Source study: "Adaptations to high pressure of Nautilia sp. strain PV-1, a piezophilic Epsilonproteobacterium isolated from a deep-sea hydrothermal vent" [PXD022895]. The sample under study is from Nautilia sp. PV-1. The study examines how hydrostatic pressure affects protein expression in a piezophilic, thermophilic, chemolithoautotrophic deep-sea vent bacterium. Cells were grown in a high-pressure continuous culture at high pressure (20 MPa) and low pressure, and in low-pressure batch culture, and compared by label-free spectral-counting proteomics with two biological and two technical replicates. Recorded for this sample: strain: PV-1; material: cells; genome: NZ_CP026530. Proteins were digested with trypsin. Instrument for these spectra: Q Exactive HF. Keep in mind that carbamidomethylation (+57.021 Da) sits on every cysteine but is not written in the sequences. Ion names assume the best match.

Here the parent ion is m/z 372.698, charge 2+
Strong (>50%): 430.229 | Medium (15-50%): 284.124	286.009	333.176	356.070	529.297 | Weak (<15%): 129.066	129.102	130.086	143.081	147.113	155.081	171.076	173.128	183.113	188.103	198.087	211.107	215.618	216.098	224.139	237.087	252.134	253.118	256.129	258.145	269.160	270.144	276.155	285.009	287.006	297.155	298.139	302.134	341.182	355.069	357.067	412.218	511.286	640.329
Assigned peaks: 430.229 y4+; 284.124 internal PGE; 529.297 y5+; 333.176 y3+; 129.102 y1-H2O+; 188.103 a2+; 216.098 b2+; 198.087 b2-H2O+; 147.113 y1+; 297.155 b3-H2O+; 215.618 y4++; 412.218 b4+; 258.145 y2-H2O+; 155.081 internal PG; 276.155 y2+; 130.086 y1-NH3+; 511.286 y5-H2O+; 298.139 b3-NH3+
Rank 1: NTVPGEK [almost certain]
Mods: none
Molecular formula: C31H53N9O12
Theoretical neutral mass: 743.3814 Da
Matched intensity: 60%
Bond coverage: 5 of 6
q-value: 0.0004
Protein match: Serine hydroxymethyltransferase (glyA, B9L9J3)
Residues: 341-347
Residues whose order the peaks leave open: N1-T2